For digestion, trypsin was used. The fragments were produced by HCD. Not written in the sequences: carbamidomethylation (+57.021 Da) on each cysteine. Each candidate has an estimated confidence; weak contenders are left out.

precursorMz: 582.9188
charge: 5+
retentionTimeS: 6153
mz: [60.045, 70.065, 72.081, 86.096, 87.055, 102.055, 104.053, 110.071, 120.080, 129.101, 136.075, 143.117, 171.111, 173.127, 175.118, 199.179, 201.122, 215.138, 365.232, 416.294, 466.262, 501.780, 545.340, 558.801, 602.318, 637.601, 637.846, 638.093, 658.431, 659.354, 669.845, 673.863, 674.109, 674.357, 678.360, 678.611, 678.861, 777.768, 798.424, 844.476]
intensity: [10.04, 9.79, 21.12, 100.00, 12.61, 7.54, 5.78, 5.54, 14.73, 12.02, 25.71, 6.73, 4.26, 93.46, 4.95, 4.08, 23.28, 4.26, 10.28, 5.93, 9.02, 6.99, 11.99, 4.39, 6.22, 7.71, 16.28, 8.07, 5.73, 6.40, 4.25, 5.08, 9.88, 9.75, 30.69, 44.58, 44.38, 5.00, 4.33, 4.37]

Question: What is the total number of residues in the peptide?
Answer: Residues: 25.

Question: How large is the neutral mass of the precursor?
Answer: It is 2909.558 Da, since (m/z − 1.00728) × 5 gives that value.

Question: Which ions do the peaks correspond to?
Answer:
175.12: y1 +R
416.29: y3 +KL
545.34: y4 +E
365.23: y6^2+ +AL
844.48: y7 +D
466.26: y8^2+ +S
501.78: y9^2+ +A
558.80: y10^2+ +N
602.32: y11^2+ +S
777.77: y20^3+
201.12: b2 +SL
60.05: a1
173.13: a2
72.08: immonium V
86.10: immonium L/I
87.06: immonium N
102.06: immonium E
120.08: immonium F
136.08: immonium Y

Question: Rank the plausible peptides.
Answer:
1. SLYSEKEVFIRELISNASDALEKLR (99%)